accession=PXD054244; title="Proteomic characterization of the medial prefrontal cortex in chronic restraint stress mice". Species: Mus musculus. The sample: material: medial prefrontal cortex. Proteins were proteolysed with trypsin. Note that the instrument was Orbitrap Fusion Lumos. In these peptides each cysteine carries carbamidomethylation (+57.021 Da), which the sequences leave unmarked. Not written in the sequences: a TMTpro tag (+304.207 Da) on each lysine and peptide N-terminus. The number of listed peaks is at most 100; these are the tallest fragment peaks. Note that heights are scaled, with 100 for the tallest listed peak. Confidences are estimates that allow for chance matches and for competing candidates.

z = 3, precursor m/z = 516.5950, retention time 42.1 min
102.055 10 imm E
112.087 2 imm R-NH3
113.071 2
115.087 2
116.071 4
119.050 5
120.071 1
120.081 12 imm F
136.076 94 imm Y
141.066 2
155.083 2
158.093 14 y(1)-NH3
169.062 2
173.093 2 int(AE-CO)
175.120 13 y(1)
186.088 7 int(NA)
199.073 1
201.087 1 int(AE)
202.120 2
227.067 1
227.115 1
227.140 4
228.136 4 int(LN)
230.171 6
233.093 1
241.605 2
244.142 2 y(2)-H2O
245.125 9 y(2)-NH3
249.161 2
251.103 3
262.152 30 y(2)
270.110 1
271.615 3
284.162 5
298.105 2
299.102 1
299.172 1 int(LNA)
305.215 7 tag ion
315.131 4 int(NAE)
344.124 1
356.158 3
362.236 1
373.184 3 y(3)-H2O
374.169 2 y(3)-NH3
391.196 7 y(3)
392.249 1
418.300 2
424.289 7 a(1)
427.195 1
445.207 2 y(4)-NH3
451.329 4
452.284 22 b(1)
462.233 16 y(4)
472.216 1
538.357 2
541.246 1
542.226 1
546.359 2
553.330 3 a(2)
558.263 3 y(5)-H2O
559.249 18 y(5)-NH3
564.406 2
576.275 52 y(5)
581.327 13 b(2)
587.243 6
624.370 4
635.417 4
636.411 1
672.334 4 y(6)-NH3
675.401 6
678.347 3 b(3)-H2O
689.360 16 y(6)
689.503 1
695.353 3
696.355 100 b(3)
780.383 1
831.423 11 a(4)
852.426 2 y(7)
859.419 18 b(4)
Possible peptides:
* FEDYLNAESR [near certain, 99%]
Modifications: only the fixed ones; Chemical formula: C62[13C]7H103N15[15N]2O23; Calculated monoisotopic mass: 1546.7588 Da; Precursor mass error: +2.8 ppm; Explained intensity: 83%; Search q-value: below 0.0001; Organism: Mus musculus